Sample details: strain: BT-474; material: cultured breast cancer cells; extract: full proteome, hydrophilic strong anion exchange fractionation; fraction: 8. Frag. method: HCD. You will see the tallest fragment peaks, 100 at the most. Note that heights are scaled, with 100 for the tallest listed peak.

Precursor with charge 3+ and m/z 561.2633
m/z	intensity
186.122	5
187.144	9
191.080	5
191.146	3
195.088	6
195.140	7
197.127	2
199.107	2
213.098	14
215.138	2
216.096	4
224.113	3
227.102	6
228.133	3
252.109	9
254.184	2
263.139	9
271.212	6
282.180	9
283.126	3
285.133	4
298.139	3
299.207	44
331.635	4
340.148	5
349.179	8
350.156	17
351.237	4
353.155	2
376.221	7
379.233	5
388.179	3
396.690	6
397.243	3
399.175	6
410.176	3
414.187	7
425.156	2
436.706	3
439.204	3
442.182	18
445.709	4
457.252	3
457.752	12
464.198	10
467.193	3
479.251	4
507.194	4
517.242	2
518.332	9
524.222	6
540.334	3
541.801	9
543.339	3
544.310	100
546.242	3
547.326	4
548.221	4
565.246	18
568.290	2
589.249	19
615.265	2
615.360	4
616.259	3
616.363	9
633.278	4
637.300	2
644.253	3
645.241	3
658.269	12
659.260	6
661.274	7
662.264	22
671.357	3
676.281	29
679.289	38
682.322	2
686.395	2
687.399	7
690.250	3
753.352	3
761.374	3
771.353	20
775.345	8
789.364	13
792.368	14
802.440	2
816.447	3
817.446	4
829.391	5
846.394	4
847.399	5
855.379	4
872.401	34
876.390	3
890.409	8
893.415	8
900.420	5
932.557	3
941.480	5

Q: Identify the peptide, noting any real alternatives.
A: [Carbamyl]-FNHFSLTLNTNHGH
Conf.: confident
Runners-up: none found

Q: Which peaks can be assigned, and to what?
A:
- 187.14: LT-CO internal
- 191.08: b1
- 195.09: y2-H2O
- 197.13: LT-H2O internal
- 213.10: y2
- 215.14: LT internal
- 216.10: NT internal
- 224.11: NH-CO internal
- 228.13: LN internal
- 252.11: NH internal
- 283.13: y5²⁺
- 285.13: HF internal
- 331.64: y6-NH3²⁺
- 340.15: y6²⁺
- 350.16: y3
- 353.16: TNH internal
- 388.18: y7-NH3²⁺
- 396.69: y7²⁺
- 399.18: NHF internal
- 410.18: TNHG internal
- 414.19: a3
- 425.16: b3-NH3
- 436.71: b7-H2O²⁺
- 442.18: b3
- 445.71: b7²⁺
- 464.20: y4
- 548.22: y5-NH3
- 565.25: y5
- 589.25: b4
- 658.27: b5-H2O
- 659.26: b5-NH3
- 661.27: y6-H2O
- 662.26: y6-NH3
- 676.28: b5
- 679.29: y6
- 761.37: a6
- 771.35: b6-H2O
- 775.35: y7-NH3
- 789.36: b6
- 792.37: y7
- 872.40: b7-H2O
- 876.39: y8-NH3
- 890.41: b7
- 893.42: y8

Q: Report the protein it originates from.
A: Glucose-6-phosphate isomerase (GPI, P06744), residues 37 to 50.